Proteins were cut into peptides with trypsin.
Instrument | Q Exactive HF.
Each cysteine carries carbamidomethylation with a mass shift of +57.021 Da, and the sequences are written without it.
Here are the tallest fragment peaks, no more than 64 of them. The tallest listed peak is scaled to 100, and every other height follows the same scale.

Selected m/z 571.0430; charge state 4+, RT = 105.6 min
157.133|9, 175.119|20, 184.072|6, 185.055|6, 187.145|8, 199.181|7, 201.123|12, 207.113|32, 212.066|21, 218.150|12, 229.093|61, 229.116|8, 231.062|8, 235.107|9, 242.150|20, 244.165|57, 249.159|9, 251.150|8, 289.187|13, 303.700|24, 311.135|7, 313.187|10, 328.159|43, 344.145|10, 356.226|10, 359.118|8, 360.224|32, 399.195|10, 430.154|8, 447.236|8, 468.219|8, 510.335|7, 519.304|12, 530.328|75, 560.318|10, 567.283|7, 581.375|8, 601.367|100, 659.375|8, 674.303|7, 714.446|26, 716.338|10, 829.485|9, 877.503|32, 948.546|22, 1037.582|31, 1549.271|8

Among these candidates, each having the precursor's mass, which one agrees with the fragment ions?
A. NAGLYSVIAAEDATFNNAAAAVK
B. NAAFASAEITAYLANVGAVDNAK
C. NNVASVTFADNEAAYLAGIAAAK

C, i.e. NNVASVTFADNEAAYLAGIAAAK. Matched b and y ions per candidate: 1 for A, 1 for B and 11 for C.

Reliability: near certain, 99%
Peak assignments: 201.123 y2-NH3, 207.113 int(AY-CO), 212.066 b2-NH3, 218.150 y2, 229.093 b2, 235.107 int(AY), 242.150 int(LAG), 289.187 y3, 311.135 b3-NH3, 313.187 int(AGIA), 328.159 b3, 359.118 int(DNE), 360.224 y4, 399.195 b4, 430.154 int(ADNE), 468.219 b5-H2O, 530.328 y6, 567.283 b6-H2O, 601.367 y7, 714.446 y8, 877.503 y9, 948.546 y10